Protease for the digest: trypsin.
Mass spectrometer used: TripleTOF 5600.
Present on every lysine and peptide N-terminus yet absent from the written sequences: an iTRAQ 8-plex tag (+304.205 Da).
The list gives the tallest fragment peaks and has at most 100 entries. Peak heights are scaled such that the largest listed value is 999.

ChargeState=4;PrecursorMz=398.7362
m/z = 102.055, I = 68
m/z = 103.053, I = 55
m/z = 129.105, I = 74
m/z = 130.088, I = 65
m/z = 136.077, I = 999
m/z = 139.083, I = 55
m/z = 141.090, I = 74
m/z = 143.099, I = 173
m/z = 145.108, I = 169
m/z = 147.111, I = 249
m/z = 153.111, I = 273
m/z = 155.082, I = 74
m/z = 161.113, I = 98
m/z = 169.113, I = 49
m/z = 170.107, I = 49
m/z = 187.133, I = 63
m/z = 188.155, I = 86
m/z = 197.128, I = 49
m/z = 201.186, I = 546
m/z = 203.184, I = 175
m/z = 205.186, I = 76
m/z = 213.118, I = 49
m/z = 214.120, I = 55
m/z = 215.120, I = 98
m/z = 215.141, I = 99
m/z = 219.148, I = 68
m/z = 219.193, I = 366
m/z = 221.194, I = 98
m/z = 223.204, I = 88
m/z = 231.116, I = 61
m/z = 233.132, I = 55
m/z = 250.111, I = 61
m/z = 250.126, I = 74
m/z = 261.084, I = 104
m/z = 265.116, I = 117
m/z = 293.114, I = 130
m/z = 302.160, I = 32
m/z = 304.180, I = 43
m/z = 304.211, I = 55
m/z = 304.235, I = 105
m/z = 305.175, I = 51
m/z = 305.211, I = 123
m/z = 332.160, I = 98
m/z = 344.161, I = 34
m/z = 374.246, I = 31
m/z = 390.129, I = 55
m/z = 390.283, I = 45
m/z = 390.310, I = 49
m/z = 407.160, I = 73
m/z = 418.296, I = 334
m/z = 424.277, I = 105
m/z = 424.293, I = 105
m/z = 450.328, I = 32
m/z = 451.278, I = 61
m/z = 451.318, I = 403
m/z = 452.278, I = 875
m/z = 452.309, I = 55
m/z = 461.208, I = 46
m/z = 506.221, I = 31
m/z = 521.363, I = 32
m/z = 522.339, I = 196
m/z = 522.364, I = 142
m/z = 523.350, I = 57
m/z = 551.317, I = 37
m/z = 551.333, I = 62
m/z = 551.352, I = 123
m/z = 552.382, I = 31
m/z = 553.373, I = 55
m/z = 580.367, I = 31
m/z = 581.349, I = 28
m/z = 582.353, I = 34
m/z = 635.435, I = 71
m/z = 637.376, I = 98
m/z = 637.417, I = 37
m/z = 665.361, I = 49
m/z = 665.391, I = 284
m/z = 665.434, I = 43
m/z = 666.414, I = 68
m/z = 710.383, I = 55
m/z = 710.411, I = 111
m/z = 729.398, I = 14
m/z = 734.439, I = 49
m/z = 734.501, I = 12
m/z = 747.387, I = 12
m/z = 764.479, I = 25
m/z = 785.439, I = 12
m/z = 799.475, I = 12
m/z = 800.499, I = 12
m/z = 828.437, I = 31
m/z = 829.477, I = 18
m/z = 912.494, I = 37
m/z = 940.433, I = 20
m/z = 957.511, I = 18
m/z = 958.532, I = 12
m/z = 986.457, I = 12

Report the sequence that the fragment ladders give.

Precursor record: m/z 398.7362 | charge 4+ | neutral mass 1590.916 Da.

Series: y; read from: C-terminus; start: water plus a proton (19.018):
y1 451.318: +432.300 = K(+304.21)
y2 522.364: +71.046 = A
y3 635.435: +113.071 = L/I
y4 764.479: +129.044 = E
The gap from the last y ion to the whole peptide (MH+) is 827.44, which corresponds to an open gap

The b series goes from the N-terminus, and its starting value is a proton (1.007):
b1 452.278: +451.271 = F with the terminal +304.21
b2 551.352: +99.074 = V
b3 665.391: +114.039 = N
b4 828.437: +163.046 = Y

The match is FVNYEIAK (calculated mass 1590.923 Da). The steps do not tell L from I, so the letters chosen there are not shown by the ladders.

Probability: 99%
Matched peaks: 451.318 [y(1)], 522.364 [y(2)], 635.435 [y(3)], 764.479 [y(4)], 452.278 [b(1)], 551.352 [b(2)], 665.391 [b(3)], 828.437 [b(4)], 957.511 [b(5)], 424.293 [a(1)], 523.350 [a(2)], 407.160 [int NYE], 506.221 [int VNYE], 102.055 [immonium E], 136.077 [immonium Y], 305.211 [whole tag]